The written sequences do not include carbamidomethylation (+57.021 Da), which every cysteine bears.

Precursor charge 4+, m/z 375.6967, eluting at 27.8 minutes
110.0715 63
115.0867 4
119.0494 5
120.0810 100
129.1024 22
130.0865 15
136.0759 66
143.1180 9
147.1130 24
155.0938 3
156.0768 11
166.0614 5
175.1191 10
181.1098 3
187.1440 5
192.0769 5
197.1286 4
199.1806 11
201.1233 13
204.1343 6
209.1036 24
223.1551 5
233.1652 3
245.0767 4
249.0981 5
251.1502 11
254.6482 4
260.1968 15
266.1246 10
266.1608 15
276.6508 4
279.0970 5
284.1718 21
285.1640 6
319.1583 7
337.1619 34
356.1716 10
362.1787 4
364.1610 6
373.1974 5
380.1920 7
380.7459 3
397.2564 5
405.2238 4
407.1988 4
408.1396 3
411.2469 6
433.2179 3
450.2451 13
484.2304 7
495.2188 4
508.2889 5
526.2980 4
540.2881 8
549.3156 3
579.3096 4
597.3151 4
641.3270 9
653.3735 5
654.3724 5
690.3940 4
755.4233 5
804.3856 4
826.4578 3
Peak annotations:
H immonium: 110.0715
F immonium: 120.0810
y1-H2O: 129.1024
y1-NH3: 130.0865
Y immonium: 136.0759
y1: 147.1130
int. AH-CO: 181.1098
int. AH: 209.1036
int. LH-CO: 223.1551
int. DE: 245.0767
int. LH: 251.1502
y4-H2O++: 254.6482
int. HQ: 266.1246
y2-H2O: 266.1608
int. YD: 279.0970
y2: 284.1718
int. AHQ: 337.1619
b3: 356.1716
int. ELH: 380.1920
y3: 397.2564
int. YDE: 408.1396
int. AHQL: 450.2451
b4: 484.2304
int. DELH: 495.2188
y4-H2O: 508.2889
y4: 526.2980
b5-H2O: 579.3096
b5: 597.3151
y5: 641.3270
y6: 804.3856
Plausible peptides:
#1 FAHQLVYDELHK [99%]
Modified residues: none
Error: +0.6 ppm
Cleavages seen: 9 of 11
Order taken from the database: F1-H3

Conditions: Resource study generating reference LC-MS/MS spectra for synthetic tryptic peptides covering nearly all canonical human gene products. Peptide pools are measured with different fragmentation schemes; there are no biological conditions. Experimental condition: run type: standard. Frag. method: HCD. The peptides are synthetic standards.